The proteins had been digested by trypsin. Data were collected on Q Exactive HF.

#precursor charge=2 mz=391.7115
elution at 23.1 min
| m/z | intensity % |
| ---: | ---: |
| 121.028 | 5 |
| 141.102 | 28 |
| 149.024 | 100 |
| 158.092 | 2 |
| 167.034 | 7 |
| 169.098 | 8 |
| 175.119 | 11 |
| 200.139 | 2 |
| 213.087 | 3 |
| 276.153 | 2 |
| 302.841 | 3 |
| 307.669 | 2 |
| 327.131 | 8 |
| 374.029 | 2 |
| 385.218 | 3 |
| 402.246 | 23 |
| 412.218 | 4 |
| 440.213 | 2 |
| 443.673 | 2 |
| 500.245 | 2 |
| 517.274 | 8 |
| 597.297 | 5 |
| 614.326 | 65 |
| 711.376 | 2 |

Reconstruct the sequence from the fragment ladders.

Precursor neutral mass is 781.408 Da (m/z 391.7115, charge state 2+).

y series, C-terminal residue first, counted from water plus a proton (19.018):
y1 175.119: +156.101 = R
y3 402.246: +227.127 = perhaps A + R, or L/I + N, or Q + V (order unknown)
y4 517.274: +115.028 = D
y5 614.326: +97.052 = P
y6 711.376: +97.050 = P
Delta (MH+ - last y): 71.04 = A

Reading, N- to C-terminus: APPD(227.127 Da)R (unresolved stretches are given as masses).

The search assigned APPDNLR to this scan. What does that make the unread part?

227.127 Da is NL, whose residues add up to 227.127.
Calculated mass 781.408 Da; observed 781.408 Da.

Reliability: confident
Peak labels: 614.326 -> y5, 141.102 -> a2, 402.246 -> y3, 175.119 -> y1, 327.131 -> int(PDN), 517.274 -> y4, 169.098 -> b2, 597.297 -> y5-NH3, 213.087 -> int(PD), 385.218 -> y3-NH3, 158.092 -> y1-NH3, 440.213 -> int(PDNL), 500.245 -> y4-NH3, 711.376 -> y6, 307.669 -> y5++